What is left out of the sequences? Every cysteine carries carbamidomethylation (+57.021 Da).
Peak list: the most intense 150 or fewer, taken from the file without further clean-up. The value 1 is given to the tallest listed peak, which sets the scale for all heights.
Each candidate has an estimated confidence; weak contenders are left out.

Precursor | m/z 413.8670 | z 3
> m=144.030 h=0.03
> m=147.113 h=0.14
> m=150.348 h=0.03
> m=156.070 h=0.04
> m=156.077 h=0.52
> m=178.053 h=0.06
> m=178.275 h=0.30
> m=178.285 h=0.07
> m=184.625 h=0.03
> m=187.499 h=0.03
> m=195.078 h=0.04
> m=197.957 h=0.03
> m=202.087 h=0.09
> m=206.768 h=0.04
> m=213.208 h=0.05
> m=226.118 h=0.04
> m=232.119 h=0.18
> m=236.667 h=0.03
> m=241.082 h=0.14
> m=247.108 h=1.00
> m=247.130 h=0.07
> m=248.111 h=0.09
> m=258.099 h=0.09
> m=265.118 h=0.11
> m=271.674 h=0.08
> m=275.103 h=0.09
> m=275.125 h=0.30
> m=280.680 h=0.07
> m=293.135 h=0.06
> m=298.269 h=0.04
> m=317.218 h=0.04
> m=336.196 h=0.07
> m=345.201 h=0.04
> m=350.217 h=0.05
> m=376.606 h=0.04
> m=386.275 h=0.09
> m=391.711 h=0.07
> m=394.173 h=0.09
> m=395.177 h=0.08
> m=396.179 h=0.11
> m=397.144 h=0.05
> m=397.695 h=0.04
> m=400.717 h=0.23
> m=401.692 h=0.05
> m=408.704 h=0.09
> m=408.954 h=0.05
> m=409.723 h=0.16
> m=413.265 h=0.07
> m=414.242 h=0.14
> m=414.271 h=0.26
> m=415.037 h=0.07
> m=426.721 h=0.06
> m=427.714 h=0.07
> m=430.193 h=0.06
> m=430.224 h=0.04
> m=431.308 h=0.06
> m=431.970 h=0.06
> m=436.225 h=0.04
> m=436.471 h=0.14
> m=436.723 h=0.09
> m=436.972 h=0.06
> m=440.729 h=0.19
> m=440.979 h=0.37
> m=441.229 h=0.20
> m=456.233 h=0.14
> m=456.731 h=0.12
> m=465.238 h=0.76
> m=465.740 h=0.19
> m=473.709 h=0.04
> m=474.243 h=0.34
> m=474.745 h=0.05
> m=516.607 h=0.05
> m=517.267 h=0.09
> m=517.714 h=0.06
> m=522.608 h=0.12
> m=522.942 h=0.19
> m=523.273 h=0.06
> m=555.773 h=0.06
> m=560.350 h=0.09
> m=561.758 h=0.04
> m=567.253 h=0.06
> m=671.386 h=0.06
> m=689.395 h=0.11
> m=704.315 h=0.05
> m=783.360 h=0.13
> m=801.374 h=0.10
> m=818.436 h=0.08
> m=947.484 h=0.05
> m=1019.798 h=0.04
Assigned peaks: 147.113 is y1 +K, 431.308 is y3 +RK, 560.350 is y4 +E, 280.680 is y4(2+), 689.395 is y5 +E, 345.201 is y5(2+), 818.436 is y6 +E, 409.723 is y6(2+), 947.484 is y7 +E, 474.243 is y7(2+), 555.773 is y8(2+) +Y, 271.674 is y4-H2O(2+), 671.386 is y5-H2O, 336.196 is y5-H2O(2+), 400.717 is y6-H2O(2+), 465.238 is y7-H2O(2+), 275.103 is b2-H2O, 265.118 is a2, 414.242 is int(ERK), 465.740 is y7-H2O(2+) iso1, 474.745 is y7(2+) iso1
Proposed peptides:
1) EYEEEERKK | near certain, 99%
Modifications: none
Formula: C52H82N14O21
Calculated monoisotopic mass: 1238.5779 Da
Explained intensity: 29%
Cleavages seen: 7 of 8
Neutral mass: 1238.579 Da
Order not fixed by the main ion series: R7-K8

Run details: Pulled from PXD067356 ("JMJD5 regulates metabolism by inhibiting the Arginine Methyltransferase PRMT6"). The study covers Homo sapiens and Mus musculus. The sample: genotype: JMJD5 catalytically dead mutant. Enzymatic digestion was performed using trypsin. How were the spectra acquired? On Orbitrap Fusion Lumos, using HCD.